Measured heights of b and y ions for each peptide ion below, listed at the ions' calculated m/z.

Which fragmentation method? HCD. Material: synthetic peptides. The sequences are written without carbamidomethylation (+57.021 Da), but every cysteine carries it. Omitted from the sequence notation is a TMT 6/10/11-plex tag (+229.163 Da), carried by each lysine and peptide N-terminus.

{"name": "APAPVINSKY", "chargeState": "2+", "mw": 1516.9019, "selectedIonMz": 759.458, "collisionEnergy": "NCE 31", "mass": [182.081, 301.207, 398.260, 469.297, 525.313, 539.339, 560.832, 609.358, 626.371, 665.418, 668.921, 740.414, 778.502, 853.498, 892.545, 952.567, 979.577, 1049.619, 1120.656, 1217.709], "RelativeIntensity": [1, 85, 7, 29, 19, 10, 4, 13, 17, 14, 19, 35, 10, 30, 7, 6, 3, 53, 8, 100], "assignment": ["y1", "b1", "b2", "b3", "y7++", "y2", "y8++", "y9++", "y3", "b5", "b9++", "y4", "b6", "y5", "b7", "y6", "b8", "y7", "y8", "y9"]}

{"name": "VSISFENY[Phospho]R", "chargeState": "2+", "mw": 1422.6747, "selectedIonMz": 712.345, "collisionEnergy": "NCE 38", "mass": [175.119, 329.239, 416.271, 418.149, 529.355, 532.192, 616.387, 661.234, 763.455, 808.303, 892.498, 895.335, 1006.541, 1008.419, 1095.451, 1249.570], "RelativeIntensity": [69, 100, 75, 16, 49, 56, 68, 7, 28, 16, 46, 48, 26, 18, 80, 24], "assignment": ["y1", "b1", "b2", "y2", "b3", "y3", "b4", "y4", "b5", "y5", "b6", "y6", "b7", "y7", "y8", "b8"]}

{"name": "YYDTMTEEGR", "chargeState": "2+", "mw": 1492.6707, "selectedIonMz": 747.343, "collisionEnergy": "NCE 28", "mass": [175.119, 232.140, 361.183, 393.234, 490.226, 556.297, 591.273, 671.324, 722.314, 772.371, 823.361, 903.412, 938.388, 1004.460, 1101.452, 1133.502, 1262.545, 1319.566], "RelativeIntensity": [16, 65, 39, 31, 4, 14, 6, 100, 4, 12, 94, 20, 12, 11, 31, 31, 42, 12], "assignment": ["y1", "y2", "y3", "b1", "y4", "b2", "y5", "b3", "y6", "b4", "y7", "b5", "y8", "b6", "y9", "b7", "b8", "b9"]}